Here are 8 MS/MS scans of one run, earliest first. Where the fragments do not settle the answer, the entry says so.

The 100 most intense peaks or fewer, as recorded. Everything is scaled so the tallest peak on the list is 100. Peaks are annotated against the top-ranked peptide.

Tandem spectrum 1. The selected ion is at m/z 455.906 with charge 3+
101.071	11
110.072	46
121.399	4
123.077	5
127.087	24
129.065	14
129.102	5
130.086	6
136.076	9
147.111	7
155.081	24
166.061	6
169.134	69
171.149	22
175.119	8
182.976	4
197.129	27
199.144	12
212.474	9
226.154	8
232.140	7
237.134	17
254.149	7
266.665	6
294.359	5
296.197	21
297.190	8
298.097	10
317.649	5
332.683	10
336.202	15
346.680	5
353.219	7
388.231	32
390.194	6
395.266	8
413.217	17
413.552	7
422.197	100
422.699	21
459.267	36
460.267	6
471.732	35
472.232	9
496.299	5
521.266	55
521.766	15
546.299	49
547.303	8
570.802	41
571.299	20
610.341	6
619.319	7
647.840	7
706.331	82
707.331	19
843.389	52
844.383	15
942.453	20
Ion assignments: [(175.12, "y1+"), (232.14, "y2+"), (388.23, "y4+"), (459.27, "y5+"), (546.30, "y6+"), (706.33, "y7+"), (843.39, "y8+"), (422.20, "y8++"), (942.45, "y9+"), (471.73, "y9++"), (521.27, "y10++"), (570.80, "y11++"), (619.32, "y12++"), (413.22, "y12+++"), (647.84, "y13++"), (129.07, "b2+"), (101.07, "a2+"), (127.09, "int(GP-CO)"), (155.08, "int(GP)"), (169.13, "int(PV-CO)"), (171.15, "int(VV-CO)"), (197.13, "int(PV)"), (199.14, "int(VV)"), (237.13, "int(VH)"), (254.15, "int(GPV)"), (296.20, "int(PVV)"), (298.10, "int(HC[Carbamidomethyl])"), (336.20, "int(VVH)"), (353.22, "int(GPVV)"), (395.27, "int(PVVV)"), (110.07, "immonium H"), (413.55, "y12+++ 13C"), (422.70, "y8++ 13C"), (460.27, "y5+ 13C"), (472.23, "y9++ 13C"), (521.77, "y10++ 13C"), (547.30, "y6+ 13C"), (571.30, "y11++ 13C"), (707.33, "y7+ 13C")]
Top hit: AGPVVVHC[Carbamidomethyl]SAGVGR
Reliability: confident, 99%

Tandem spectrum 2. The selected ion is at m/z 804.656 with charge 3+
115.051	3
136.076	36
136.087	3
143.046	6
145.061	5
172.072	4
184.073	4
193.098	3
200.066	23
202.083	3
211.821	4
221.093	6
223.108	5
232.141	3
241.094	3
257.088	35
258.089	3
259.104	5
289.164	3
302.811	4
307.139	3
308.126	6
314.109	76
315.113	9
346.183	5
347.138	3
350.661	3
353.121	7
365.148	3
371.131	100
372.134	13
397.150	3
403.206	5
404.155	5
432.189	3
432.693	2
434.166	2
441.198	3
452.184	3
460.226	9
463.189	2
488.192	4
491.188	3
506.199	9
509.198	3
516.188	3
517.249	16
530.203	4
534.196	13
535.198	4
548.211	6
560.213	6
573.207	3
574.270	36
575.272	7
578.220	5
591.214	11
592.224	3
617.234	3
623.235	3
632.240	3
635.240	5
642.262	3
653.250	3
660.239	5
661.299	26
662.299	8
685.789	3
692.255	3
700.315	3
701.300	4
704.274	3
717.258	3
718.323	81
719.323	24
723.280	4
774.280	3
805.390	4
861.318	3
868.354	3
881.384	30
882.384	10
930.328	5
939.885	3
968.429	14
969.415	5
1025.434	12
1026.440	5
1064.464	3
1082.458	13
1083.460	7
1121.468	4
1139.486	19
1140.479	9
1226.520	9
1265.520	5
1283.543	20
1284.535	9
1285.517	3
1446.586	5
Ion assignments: [(232.14, "y2+"), (289.16, "y3+"), (346.18, "y4+"), (403.21, "y5+"), (460.23, "y6+"), (517.25, "y7+"), (574.27, "y8+"), (661.30, "y9+"), (718.32, "y10+"), (881.38, "y11+"), (441.20, "y11++"), (968.43, "y12+"), (1025.43, "y13+"), (1082.46, "y14+"), (1139.49, "y15+"), (1226.52, "y16+"), (1283.54, "y17+"), (1446.59, "y18+"), (939.89, "y24++"), (143.05, "b2+"), (200.07, "b3+"), (257.09, "b4+"), (314.11, "b5+"), (371.13, "b6+"), (534.20, "b7+"), (591.21, "b8+"), (700.32, "y10-H2O+"), (701.30, "y10-NH3+"), (350.66, "y10-H2O++"), (432.19, "y11-H2O++"), (1064.46, "y14-H2O+"), (1121.47, "y15-H2O+"), (1265.52, "y17-H2O+"), (353.12, "b6-H2O+"), (516.19, "b7-H2O+"), (573.21, "b8-H2O+"), (660.24, "b9-H2O+"), (717.26, "b10-H2O+"), (774.28, "b11-H2O+"), (861.32, "b12-H2O+"), (115.05, "a2+"), (172.07, "a3+"), (506.20, "a7+"), (145.06, "int(GS)"), (184.07, "int(GSG-H2O)"), (193.10, "int(GY-CO)"), (202.08, "int(GSG)"), (221.09, "int(GY)"), (259.10, "int(GSGG)"), (308.13, "int(YGS)"), (365.15, "int(GYGS)"), (136.08, "immonium Y"), (258.09, "b4+ 13C"), (315.11, "b5+ 13C"), (372.13, "b6+ 13C"), (432.69, "y11-H2O++ 13C"), (535.20, "b7+ 13C"), (575.27, "y8+ 13C"), (662.30, "y9+ 13C"), (719.32, "y10+ 13C"), (882.38, "y11+ 13C"), (1026.44, "y13+ 13C"), (1083.46, "y14+ 13C")]
Top hit: [Formyl]-GGGGGGYGSGGSSYGSGGGSYGSGGGGGGGR
Reliability: probable, 90%

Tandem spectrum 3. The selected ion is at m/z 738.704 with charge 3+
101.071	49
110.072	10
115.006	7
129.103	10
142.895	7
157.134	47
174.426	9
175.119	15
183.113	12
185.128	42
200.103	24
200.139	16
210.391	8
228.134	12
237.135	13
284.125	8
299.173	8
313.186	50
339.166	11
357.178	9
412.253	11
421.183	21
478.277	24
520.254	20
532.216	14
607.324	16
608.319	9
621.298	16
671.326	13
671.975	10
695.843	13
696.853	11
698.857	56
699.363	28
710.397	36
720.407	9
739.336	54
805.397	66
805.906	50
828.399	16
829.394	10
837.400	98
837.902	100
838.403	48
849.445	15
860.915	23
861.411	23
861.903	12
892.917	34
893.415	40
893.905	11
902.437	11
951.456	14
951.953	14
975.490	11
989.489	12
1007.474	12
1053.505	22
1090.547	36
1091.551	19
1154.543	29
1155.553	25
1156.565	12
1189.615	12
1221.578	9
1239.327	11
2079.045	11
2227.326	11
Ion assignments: [(175.12, "y1+"), (478.28, "y3+"), (607.32, "y4+"), (720.41, "y5+"), (849.45, "y6+"), (1053.51, "y8+"), (1154.54, "y9+"), (695.84, "y11++"), (837.40, "y14++"), (951.46, "y16++"), (185.13, "b2+"), (313.19, "b3+"), (412.25, "b4+"), (1090.55, "y9-CH4SO+"), (1189.62, "y10-CH4SO+"), (805.40, "y14-CH4SO++"), (828.40, "y14-H2O++"), (892.92, "y15-H2O++"), (157.13, "a2+"), (200.10, "int(AQ)"), (200.14, "int(QV-CO)"), (228.13, "int(QV)"), (237.14, "int(HV)"), (284.13, "int(EPG)"), (299.17, "int(AQV)"), (339.17, "int(QVE-H2O)"), (357.18, "int(QVE)"), (421.18, "int(PGEH)"), (520.25, "int(PGEHV)"), (621.30, "int(PGEHVT)"), (101.07, "immonium Q"), (110.07, "immonium H"), (805.91, "y14-CH4SO++ 13C"), (837.90, "y14++ 13C"), (838.40, "y14++ 13C2"), (893.42, "y15-H2O++ 13C"), (951.95, "y16++ 13C"), (1091.55, "y9-CH4SO+ 13C"), (1155.55, "y9+ 13C"), (1156.57, "y9+ 13C2")]
Top hit: LAQVEPGEHVTGM[Oxidation]ELEFK[Formyl]R
Reliability: probable, 90%

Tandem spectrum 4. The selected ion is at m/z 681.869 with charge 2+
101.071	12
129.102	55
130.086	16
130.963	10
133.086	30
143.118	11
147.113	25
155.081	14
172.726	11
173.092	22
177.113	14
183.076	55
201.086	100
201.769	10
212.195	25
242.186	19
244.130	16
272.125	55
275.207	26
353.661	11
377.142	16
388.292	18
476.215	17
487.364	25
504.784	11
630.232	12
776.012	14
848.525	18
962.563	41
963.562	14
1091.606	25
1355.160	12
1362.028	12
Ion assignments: [(147.11, "y1+"), (275.21, "y2+"), (388.29, "y3+"), (487.36, "y4+"), (848.53, "y7+"), (962.56, "y8+"), (1091.61, "y9+"), (201.09, "b2+"), (272.13, "b3+"), (630.23, "b6+"), (129.10, "y1-H2O+"), (130.09, "y1-NH3+"), (183.08, "b2-H2O+"), (173.09, "a2+"), (244.13, "a3+"), (242.19, "int(LK)"), (377.14, "int(NDF)"), (476.22, "int(NDFV)"), (963.56, "y8+ 13C")]
Top hit: [Formyl]-TAAENDFVVLKK
Reliability: probable, 90%

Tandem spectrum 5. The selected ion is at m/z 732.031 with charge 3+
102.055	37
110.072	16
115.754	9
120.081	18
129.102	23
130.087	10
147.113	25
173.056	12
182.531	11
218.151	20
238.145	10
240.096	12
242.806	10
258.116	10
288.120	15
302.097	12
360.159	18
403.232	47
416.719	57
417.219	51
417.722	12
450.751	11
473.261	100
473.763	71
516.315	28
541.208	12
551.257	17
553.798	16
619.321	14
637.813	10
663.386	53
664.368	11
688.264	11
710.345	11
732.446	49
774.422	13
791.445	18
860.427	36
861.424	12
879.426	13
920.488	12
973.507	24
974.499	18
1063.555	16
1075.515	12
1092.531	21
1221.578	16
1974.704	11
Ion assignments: [(147.11, "y1+"), (218.15, "y2+"), (403.23, "y4+"), (516.32, "y5+"), (663.39, "y6+"), (791.45, "y7+"), (920.49, "y8+"), (1092.53, "y10+"), (1221.58, "y11+"), (879.43, "y16++"), (551.26, "b5+"), (860.43, "b8+"), (973.51, "b9+"), (637.81, "b12++"), (129.10, "y1-H2O+"), (130.09, "y1-NH3+"), (774.42, "y7-NH3+"), (1075.52, "y10-NH3+"), (173.06, "int(GD)"), (302.10, "int(EGD)"), (102.06, "immonium E"), (110.07, "immonium H"), (120.08, "immonium F"), (861.42, "b8+ 13C")]
Top hit: LGEHNIN[Ammonia-loss]VLEGDEQFINAAK
Reliability: likely, 70%

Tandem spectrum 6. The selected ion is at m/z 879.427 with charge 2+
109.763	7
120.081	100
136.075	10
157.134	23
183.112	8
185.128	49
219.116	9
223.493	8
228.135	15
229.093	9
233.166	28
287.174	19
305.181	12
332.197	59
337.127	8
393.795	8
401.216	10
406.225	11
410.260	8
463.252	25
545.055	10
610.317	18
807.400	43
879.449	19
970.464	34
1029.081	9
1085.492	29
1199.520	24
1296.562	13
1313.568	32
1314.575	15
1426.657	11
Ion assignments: -
Top hit: unassigned

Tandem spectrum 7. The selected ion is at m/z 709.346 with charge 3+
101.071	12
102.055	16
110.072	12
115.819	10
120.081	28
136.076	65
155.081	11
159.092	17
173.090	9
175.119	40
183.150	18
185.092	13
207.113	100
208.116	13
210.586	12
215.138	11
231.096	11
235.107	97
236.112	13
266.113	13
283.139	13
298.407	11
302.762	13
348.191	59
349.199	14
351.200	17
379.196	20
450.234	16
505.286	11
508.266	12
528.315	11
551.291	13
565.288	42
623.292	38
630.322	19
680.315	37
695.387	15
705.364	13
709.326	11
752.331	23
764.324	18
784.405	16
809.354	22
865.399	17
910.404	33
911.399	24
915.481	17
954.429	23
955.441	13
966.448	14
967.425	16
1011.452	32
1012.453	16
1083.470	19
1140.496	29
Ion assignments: [(175.12, "y1+"), (508.27, "y3+"), (680.32, "y4+"), (809.35, "y5+"), (910.40, "y6+"), (1011.45, "y7+"), (1140.50, "y8+"), (235.11, "b2+"), (348.19, "b3+"), (630.32, "b6-H2O+"), (784.41, "b8-H2O+"), (207.11, "a2+"), (155.08, "int(GP)"), (173.09, "int(AT)"), (231.10, "int(ET)"), (283.14, "int(QGP)"), (101.07, "immonium Q"), (102.06, "immonium E"), (120.08, "immonium F"), (136.08, "immonium Y"), (159.09, "immonium W"), (208.12, "a2+ 13C"), (236.11, "b2+ 13C"), (1012.45, "y7+ 13C")]
Top hit: AYIATQGPLAETTED[Carbamidomethyl]FWR
Reliability: unlikely, 35%
Alternatives: AYIATQGPLAETTE[Carbamidomethyl]DFWR (unlikely, 35%)

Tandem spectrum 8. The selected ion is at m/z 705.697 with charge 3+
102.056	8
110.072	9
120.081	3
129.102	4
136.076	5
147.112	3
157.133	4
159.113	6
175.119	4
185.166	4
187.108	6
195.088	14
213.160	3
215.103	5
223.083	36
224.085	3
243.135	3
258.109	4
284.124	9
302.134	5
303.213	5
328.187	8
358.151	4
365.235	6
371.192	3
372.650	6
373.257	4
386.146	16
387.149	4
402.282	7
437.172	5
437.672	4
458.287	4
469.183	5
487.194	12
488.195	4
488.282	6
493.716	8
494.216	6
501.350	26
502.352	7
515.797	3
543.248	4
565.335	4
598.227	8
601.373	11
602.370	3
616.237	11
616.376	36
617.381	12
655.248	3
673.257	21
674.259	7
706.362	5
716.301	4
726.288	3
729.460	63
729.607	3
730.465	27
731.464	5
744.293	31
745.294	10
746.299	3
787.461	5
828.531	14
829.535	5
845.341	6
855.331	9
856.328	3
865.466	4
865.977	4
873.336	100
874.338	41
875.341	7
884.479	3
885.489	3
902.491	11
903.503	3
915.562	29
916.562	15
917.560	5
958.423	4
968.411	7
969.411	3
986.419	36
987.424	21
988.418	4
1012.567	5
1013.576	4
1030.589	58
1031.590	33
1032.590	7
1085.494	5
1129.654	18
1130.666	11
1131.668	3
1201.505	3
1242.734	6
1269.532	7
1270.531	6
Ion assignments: [(147.11, "y1+"), (303.21, "y2+"), (402.28, "y3+"), (501.35, "y4+"), (616.38, "y5+"), (729.46, "y6+"), (365.24, "y6++"), (828.53, "y7+"), (915.56, "y8+"), (458.29, "y8++"), (1030.59, "y9+"), (515.80, "y9++"), (1129.65, "y10+"), (565.34, "y10++"), (1242.73, "y11+"), (865.47, "y16++"), (223.08, "b2+"), (386.15, "b3+"), (487.19, "b4+"), (616.24, "b5+"), (673.26, "b6+"), (744.29, "b7+"), (372.65, "b7++"), (873.34, "b8+"), (437.17, "b8++"), (986.42, "b9+"), (493.72, "b9++"), (1085.49, "b10+"), (543.25, "b10++"), (129.10, "y1-H2O+"), (1012.57, "y9-H2O+"), (469.18, "b4-H2O+"), (598.23, "b5-H2O+"), (655.25, "b6-H2O+"), (726.29, "b7-H2O+"), (855.33, "b8-H2O+"), (968.41, "b9-H2O+"), (1269.53, "b12-H2O+"), (195.09, "a2+"), (358.15, "a3+"), (716.30, "a7+"), (845.34, "a8+"), (958.42, "a9+"), (159.11, "int(SV-CO)"), (185.17, "int(LV-CO)"), (187.11, "int(SV)"), (213.16, "int(LV)"), (215.10, "int(VD)"), (243.14, "int(EL)"), (258.11, "int(EGA)"), (284.12, "int(VDS-H2O)"), (302.13, "int(VDS)"), (328.19, "int(LVD)"), (371.19, "int(GAEL)"), (387.15, "int(EGAE)"), (102.06, "immonium E"), (110.07, "immonium H"), (136.08, "immonium Y"), (224.09, "b2+ 13C"), (437.67, "b8++ 13C"), (488.20, "b4+ 13C"), (494.22, "b9++ 13C"), (502.35, "y4+ 13C"), (617.38, "y5+ 13C"), (674.26, "b6+ 13C"), (730.47, "y6+ 13C"), (731.46, "y6+ 13C2"), (745.29, "b7+ 13C"), (746.30, "b7+ 13C2"), (829.54, "y7+ 13C"), (856.33, "b8-H2O+ 13C"), (874.34, "b8+ 13C"), (875.34, "b8+ 13C2"), (916.56, "y8+ 13C"), (917.56, "y8+ 13C2"), (969.41, "b9-H2O+ 13C"), (987.42, "b9+ 13C"), (1013.58, "y9-H2O+ 13C"), (1031.59, "y9+ 13C"), (1032.59, "y9+ 13C2"), (1130.67, "y10+ 13C"), (1131.67, "y10+ 13C2"), (1270.53, "b12-H2O+ 13C")]
Top hit: [Formyl]-GHYTEGAELVDSVLDVVRK
Reliability: probable, 90%

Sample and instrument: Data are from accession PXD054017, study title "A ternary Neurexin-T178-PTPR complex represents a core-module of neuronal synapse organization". Species in the dataset: Mus musculus and Rattus norvegicus. Brain or neuron membrane fractions solubilized in CL-91, affinity-purified, run briefly on SDS-PAGE, lanes cut in two sections, in-gel trypsin digest; nanoLC C18, acetic acid/acetonitrile gradient, Orbitrap Elite (CID top10) or Q Exactive HF-X (HCD top25), positive mode. Cleaved with trypsin.